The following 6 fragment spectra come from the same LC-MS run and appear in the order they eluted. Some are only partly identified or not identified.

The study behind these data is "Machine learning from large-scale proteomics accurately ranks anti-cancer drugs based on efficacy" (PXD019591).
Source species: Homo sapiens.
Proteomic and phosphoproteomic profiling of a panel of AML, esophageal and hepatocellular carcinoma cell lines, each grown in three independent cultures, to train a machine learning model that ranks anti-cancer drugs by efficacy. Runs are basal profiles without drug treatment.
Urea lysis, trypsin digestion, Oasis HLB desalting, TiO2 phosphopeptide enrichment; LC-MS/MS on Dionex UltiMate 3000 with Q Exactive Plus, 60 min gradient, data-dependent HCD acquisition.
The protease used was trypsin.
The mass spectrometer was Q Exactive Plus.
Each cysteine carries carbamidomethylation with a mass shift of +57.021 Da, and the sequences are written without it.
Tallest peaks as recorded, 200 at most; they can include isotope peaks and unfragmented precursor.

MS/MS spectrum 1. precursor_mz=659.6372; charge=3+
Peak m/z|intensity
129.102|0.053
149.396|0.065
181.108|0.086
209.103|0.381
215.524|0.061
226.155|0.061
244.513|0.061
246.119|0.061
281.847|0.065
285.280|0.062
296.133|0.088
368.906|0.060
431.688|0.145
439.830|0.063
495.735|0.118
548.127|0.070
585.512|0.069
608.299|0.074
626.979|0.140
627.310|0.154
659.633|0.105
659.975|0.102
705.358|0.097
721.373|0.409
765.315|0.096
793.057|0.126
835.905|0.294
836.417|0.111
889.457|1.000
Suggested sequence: HASSSPES(ph)PKPAPAPGSHR
ID confidence: 0.65
Other candidates: HASSS(ph)PESPKPAPAPGSHR (0.15); HASS(ph)SPESPKPAPAPGSHR (0.05)
Localization is not certain.
Neutral mass: 1975.890 Da
Fragment matches (first sequence):
mz,ion
889.457,y9
721.373,y7
209.103,b2
835.905,y17-H3PO4^2+
627.310,precursor-H3PO4^3+ M+1
431.688,b9-H3PO4^2+
626.979,precursor-H3PO4^3+
495.735,b10-H3PO4^2+
659.633,precursor^3+
705.358,y14-H3PO4^2+
765.315,b8-H3PO4
296.133,b3
181.108,a2
226.155,internal-PK

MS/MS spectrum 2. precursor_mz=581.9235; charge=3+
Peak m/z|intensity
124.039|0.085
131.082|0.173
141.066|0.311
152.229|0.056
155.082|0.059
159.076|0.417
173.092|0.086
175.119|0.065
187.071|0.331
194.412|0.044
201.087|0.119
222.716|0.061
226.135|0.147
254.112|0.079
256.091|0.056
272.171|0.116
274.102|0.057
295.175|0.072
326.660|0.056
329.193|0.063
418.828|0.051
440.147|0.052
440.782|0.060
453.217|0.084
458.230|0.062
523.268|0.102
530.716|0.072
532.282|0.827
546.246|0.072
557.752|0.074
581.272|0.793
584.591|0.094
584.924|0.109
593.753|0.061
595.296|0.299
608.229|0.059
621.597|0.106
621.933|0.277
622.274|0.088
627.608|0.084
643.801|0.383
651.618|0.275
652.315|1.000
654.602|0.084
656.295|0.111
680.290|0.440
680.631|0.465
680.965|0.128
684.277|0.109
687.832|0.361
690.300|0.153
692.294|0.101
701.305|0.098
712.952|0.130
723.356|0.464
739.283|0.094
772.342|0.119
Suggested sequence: EAAANTNRPS(ph)PGGHER
ID confidence: 0.85
Other candidates: EAAANT(ph)NRPSPGGHER (0.05)
Localization is not certain.
Backbone bonds with an ion: 5 of 15; Neutral mass: 1742.749 Da; Order taken from the database: E1-A2, N5-T6, N7-S10, P11-E15
Fragment matches (first sequence):
mz,ion
652.315,y6
723.356,y14-H3PO4^2+
687.832,y13-H3PO4^2+
595.296,y11-H3PO4^2+
772.342,y14^2+
201.087,b2
692.294,y12-H2O^2+
701.305,y12^2+
173.092,a2
254.112,b3-H2O
175.119,y1
593.753,y10^2+
326.660,y6^2+

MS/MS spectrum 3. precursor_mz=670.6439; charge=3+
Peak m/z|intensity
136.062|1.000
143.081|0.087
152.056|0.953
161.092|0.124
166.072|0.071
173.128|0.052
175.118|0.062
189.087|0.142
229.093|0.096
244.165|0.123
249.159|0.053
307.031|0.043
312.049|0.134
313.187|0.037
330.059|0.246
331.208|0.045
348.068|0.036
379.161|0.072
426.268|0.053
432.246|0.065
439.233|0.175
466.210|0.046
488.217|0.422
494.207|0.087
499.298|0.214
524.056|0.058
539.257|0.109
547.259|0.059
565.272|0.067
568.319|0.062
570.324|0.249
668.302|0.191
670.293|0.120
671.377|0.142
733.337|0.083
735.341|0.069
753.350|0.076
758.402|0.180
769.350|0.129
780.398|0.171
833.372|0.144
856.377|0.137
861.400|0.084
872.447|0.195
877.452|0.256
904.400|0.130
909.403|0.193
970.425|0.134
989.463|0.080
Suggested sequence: STPSHGSVSSLNSTGSLS(ph)PK
ID confidence: 0.90
Other candidates: -
Backbone bonds with an ion: 7 of 19; Neutral mass: 2008.910 Da; Order taken from the database: S1-T2, P3-V8, S9-L11, G15-S18, P19-K20
Fragment matches:
mz,ion
570.324,y6-H3PO4
872.447,y9-H3PO4
909.403,b10-H2O
668.302,y6
758.402,y8-H3PO4
189.087,b2
856.377,y8
970.425,y9
769.350,y7
161.092,a2
244.165,y2
753.350,b8
735.341,b8-H2O
565.272,internal-PSHGSV
426.268,y4-H3PO4
313.187,y3-H3PO4

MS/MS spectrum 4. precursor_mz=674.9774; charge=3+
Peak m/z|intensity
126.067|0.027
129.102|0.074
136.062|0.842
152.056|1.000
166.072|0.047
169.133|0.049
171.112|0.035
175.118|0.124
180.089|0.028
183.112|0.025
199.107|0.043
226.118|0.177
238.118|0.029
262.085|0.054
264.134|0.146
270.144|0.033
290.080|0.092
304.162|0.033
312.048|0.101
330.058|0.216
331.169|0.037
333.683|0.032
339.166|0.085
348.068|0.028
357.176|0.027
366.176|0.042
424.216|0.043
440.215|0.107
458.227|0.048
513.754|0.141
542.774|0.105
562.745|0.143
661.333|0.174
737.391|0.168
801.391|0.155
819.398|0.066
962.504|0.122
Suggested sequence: TPASTPVSGTPQAS(ph)PM(ox)IER
ID confidence: 0.99
Other candidates: -
Backbone bonds with an ion: 8 of 18; Neutral mass: 2021.910 Da; Order taken from the database: T1-P2, P6-T10, P11-S14, P15-I17
Fragment matches:
mz,ion
661.333,y5
801.391,y7-H3PO4
562.745,y9^2+
513.754,y9-H3PO4^2+
175.118,y1
440.215,b5-H2O
339.166,b4-H2O
458.227,b5
199.107,b2
331.169,y5^2+
171.112,a2
304.162,y2
270.144,b3
357.176,b4

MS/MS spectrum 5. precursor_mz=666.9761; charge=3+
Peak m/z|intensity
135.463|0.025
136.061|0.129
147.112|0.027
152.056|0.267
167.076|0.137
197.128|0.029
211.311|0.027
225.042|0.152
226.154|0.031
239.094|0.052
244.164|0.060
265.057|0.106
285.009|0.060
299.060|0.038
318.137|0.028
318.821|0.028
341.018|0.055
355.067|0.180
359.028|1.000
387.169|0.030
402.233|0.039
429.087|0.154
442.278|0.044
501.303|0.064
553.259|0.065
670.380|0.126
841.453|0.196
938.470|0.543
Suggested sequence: LKS(ph)PSMAVPS(ph)PGWVASPK
ID confidence: 0.75
Other candidates: LKSPS(ph)MAVPS(ph)PGWVASPK (0.15)
Localization is not certain.
Neutral mass: 1997.906 Da
Fragment matches (first sequence):
mz,ion
841.453,y8
553.259,y10^2+
501.303,y5
244.164,y2
402.233,y4
226.154,y2-H2O
147.112,y1

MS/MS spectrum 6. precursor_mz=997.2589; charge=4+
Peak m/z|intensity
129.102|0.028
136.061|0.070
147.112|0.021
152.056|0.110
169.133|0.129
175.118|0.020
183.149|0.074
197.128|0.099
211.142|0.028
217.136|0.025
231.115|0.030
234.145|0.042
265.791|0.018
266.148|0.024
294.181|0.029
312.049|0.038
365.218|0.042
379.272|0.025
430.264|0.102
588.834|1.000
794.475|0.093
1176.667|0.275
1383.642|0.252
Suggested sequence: MEYGPRPADTPPAPS(ph)PPPTPAPVPVPLPPSTPAPVPVSK
ID confidence: 0.35
Other candidates: MEYGPRPADTPPAPSPPPT(ph)PAPVPVPLPPSTPAPVPVSK (0.20)
Localization is not certain.
Neutral mass: 3985.006 Da
Fragment matches (first sequence):
mz,ion
588.834,y12^2+
1176.667,y12
1383.642,b13
169.133,internal-PV-CO
430.264,y4
197.128,internal-PV
794.475,y8
183.149,internal-PL-CO
365.218,internal-PAPV
234.145,y2
294.181,internal-PVP
129.102,y1-H2O
211.142,internal-PL
266.148,internal-PPA
147.112,y1